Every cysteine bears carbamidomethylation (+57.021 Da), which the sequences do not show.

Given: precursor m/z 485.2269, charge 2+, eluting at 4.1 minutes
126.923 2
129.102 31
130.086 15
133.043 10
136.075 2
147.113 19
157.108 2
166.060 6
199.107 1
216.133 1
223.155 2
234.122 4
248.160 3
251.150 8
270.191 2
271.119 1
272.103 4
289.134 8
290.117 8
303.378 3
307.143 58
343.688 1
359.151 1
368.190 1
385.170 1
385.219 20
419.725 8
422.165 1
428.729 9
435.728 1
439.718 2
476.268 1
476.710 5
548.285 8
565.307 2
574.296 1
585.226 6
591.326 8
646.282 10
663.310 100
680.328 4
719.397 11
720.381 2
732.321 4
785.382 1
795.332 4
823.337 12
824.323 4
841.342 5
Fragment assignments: {"147.113": "y1+ +K", "307.143": "y2+ +C", "422.165": "y3+ +D", "585.226": "y4+ +Y", "270.191": "b2+ +RL", "385.219": "b3+ +D", "548.285": "b4+ +Y", "663.310": "b5+ +D", "823.337": "b6+ +C", "129.102": "y1-H2O+", "130.086": "y1-NH3+", "289.134": "y2-H2O+", "290.117": "y2-NH3+", "795.332": "y6-H2O+", "368.190": "b3-NH3+", "646.282": "b5-NH3+", "476.710": "p-NH3++", "133.043": "imm C(cam)", "136.075": "imm Y"}
Top candidate: RLDYDCK - near certain
Mods: only the fixed ones
Calculated monoisotopic mass: 968.4386 Da
Precursor error: +0.7 ppm
Cleavages seen: 5 of 6
From protein: Endophilin-A2 (SH3GL1, A0A2B4RDN4)
Location: 165-171
Taxon: Stylophora pistillata
Observed mass: 968.439 Da

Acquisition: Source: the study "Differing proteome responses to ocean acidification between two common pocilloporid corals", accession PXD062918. The specimen is from Stylophora pistillata. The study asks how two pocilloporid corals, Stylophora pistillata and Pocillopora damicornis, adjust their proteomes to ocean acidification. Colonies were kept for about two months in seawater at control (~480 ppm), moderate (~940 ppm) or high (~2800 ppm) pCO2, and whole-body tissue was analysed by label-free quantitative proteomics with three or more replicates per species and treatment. Experimental condition: material: whole body tissue; treatment: seawater pCO2 ~940 ppm; time: 62 days; medium: seawater at 28 C; method: Q Exactive HF, label-free. Protein cleavage by trypsin. Fragmentation by HCD.